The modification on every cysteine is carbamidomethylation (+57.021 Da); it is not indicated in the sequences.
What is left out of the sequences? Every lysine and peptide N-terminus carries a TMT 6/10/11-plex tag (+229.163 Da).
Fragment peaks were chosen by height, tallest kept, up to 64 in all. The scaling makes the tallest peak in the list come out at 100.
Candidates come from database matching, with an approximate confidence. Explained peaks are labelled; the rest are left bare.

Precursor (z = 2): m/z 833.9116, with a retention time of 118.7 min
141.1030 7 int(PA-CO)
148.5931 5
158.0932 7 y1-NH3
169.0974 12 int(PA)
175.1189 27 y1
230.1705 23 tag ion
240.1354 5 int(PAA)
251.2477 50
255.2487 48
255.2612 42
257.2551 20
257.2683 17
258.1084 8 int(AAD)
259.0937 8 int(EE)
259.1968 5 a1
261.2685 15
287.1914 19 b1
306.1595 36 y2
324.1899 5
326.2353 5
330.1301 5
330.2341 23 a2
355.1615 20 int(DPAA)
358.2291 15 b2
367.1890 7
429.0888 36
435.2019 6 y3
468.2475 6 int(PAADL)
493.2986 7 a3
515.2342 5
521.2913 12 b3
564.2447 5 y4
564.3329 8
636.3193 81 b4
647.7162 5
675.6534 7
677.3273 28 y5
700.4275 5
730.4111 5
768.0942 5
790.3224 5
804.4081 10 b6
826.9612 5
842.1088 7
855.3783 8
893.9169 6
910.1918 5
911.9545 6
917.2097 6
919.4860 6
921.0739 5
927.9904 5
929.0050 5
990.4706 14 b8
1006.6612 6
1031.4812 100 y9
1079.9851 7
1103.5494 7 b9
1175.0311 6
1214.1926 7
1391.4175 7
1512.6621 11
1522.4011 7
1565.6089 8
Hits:
1. GAYDPAADLEEMR | 90%
Elemental formula: C68[13C]4H112N17[15N]O25S
Intensity explained: 54%
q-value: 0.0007
Precursor neutral mass: 1665.809 Da
Order not fixed by the main ion series: P5-A6, A7-D8

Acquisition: Sample organism: Cyprinodon variegatus. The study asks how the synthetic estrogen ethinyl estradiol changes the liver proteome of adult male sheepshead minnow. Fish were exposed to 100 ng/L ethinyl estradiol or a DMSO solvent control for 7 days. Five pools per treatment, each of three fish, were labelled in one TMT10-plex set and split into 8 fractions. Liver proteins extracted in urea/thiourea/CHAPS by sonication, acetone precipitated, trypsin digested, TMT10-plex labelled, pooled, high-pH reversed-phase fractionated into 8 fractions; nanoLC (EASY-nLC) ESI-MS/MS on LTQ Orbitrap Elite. Experimental condition: run type: fraction series; material: liver; sex: male; TMT mix: 5 ethinyl estradiol 100 ng/L pools and 5 solvent control (DMSO) pools; time: 7 days exposure. The peptides result from digestion with trypsin. Acquired on LTQ Orbitrap Elite.